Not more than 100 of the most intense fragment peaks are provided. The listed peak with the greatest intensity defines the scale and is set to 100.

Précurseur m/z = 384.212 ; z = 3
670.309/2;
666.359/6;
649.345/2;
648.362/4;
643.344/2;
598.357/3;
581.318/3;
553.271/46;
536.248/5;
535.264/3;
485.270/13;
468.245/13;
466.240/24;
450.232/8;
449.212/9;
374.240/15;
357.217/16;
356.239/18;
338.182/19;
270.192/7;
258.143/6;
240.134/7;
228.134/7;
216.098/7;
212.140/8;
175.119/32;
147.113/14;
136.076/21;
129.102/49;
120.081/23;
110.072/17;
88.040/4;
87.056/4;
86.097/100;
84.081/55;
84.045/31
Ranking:
1. KEVQISQYR [99%]
Elemental formula: C50H83N15O16 | Monoisotopic mass: 1149.6142 Da | Intensity explained: 70% | Source protein: REST corepressor 2 (Rcor2, Q8C796) | Taxon: Mus musculus | Observed mass: 1149.614 Da
Ions assigned:
175.12,y1
338.18,y2
466.24,y3
553.27,y4
666.36,y5
258.14,b2
357.22,b3
485.27,b4
598.36,b5
449.21,y3-NH3
535.26,y4-H2O
536.25,y4-NH3
240.13,b2-H2O
468.25,b4-NH3
216.10,SQ internal
228.13,VQ internal
84.05,immonium E-H2O
84.08,immonium K-NH3
86.10,immonium L/I
136.08,immonium Y

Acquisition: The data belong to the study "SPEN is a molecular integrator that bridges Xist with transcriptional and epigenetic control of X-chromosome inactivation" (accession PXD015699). Sample from Mus musculus. The proteins were cleaved with trypsin. Measured on Q Exactive HF-X (HCD).